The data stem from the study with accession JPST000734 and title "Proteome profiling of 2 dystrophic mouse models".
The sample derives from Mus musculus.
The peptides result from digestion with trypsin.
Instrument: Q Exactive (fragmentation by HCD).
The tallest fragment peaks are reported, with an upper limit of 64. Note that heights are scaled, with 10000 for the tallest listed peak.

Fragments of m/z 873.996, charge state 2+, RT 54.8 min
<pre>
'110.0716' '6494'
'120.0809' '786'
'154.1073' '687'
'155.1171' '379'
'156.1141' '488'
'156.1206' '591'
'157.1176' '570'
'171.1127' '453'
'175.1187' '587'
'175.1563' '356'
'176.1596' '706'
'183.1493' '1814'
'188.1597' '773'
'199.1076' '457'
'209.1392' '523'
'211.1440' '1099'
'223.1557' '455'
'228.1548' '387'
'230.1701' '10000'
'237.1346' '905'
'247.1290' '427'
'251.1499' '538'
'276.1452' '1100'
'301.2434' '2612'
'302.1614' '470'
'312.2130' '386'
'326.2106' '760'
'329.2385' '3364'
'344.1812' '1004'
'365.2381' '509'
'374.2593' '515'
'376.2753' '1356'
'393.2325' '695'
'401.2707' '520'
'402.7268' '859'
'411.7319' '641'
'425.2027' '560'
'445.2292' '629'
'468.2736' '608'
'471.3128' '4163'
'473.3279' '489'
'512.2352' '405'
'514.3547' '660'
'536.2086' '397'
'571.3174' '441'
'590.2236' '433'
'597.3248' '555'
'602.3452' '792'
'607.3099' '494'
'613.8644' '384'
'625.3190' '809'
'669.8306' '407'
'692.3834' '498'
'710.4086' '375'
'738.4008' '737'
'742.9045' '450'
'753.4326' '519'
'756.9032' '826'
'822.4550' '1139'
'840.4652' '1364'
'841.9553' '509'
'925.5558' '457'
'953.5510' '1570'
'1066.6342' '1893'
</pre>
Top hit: [TMT6plex]-VPPTESIIHVTPLD (very high)
Molecular formula: C77[13C]4H132N17[15N]O24
Calculated monoisotopic mass: 1745.9766 Da
Explained intensity: 51%
Bond coverage: 9 of 13
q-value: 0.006
Protein match: Xin actin-binding repeat-containing protein 1 (Xirp1, O70373)
Residues: 968-981
Observed mass: 1745.977 Da
Termini: one end was not made by the enzyme
Order not fixed by the main ion series: P2-E5, L13-D14
Explained peaks:
mz,ion
230.17,cleaved tag
110.07,imm. H
329.24,b(1)
301.24,a(1)
1066.63,b(8)
953.55,b(7)
840.47,b(6)
822.46,b(6)-H2O
344.18,y(3)
625.32,internal-PPTESI
602.35,b(9)++
445.23,y(4)
425.20,internal-PPTE
753.43,b(5)
925.56,a(7)
247.13,y(2)
512.24,internal-PPTES